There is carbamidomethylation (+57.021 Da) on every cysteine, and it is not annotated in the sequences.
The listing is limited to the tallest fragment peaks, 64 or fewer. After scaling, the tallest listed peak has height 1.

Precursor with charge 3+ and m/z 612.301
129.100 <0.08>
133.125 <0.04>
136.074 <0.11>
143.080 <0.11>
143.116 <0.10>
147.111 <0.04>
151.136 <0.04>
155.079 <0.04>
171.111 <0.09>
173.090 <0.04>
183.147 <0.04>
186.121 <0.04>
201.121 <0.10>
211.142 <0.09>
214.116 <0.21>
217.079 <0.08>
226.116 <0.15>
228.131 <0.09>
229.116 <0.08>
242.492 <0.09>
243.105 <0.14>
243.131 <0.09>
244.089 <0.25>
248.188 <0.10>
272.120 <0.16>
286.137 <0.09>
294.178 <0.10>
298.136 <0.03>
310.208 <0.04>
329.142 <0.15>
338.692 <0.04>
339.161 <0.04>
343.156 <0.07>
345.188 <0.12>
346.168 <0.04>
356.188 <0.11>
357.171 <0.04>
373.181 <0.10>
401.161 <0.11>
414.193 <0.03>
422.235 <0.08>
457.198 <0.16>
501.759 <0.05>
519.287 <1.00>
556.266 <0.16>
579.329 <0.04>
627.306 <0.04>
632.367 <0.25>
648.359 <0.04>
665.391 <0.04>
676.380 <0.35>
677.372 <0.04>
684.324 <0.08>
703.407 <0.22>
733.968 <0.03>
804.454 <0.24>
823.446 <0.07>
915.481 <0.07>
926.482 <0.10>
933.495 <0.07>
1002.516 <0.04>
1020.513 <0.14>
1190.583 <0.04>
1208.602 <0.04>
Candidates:
1. [Carbamyl]-GLDQVAGMSETALPGAFK, 99%
Chemical formula: C79H127N21O27S | Theoretical neutral mass: 1833.8931 Da | Explained intensity: 67% | Cleavages seen: 14 of 17 | From protein: Myosin-9 (MYH9, P35579) | Location: 620-637 | Species: Homo sapiens
Peak labels:
129.100,y1-H2O
143.116,int. VA-CO
147.111,y1
155.079,int. PG
171.111,int. VA
173.090,int. TA
183.147,int. LP-CO
186.121,a2
201.121,int. LD-CO
211.142,int. LP
214.116,b2
217.079,int. SE
226.116,int. PGA
228.131,int. QV
229.116,int. LD
244.089,int. DQ
294.178,y2
329.142,b3
343.156,int. DQV
356.188,int. QVAG
357.171,int. LDQ
373.181,int. PGAF
414.193,int. DQVA
422.235,y4
457.198,b4
501.759,y10-H2O 2+
519.287,y5
556.266,b5
627.306,b6
632.367,y6
684.324,b7
703.407,y7
804.454,y8
915.481,y9-H2O
933.495,y9
1002.516,y10-H2O
1190.583,y12-H2O

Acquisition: The sample was prepared from Homo sapiens. Conditions of this sample: strain: HCA2-hTert; material: primary fibroblasts; genotype: wild type; treatment: heavy SILAC labeling (13C6 Arg, 13C6 Lys); time: 4 days of labeling; medium: SILAC MEM with 15% dialyzed FBS; setting: confluent quiescent culture; fraction: 5. The technique used to fragment the peptides was HCD.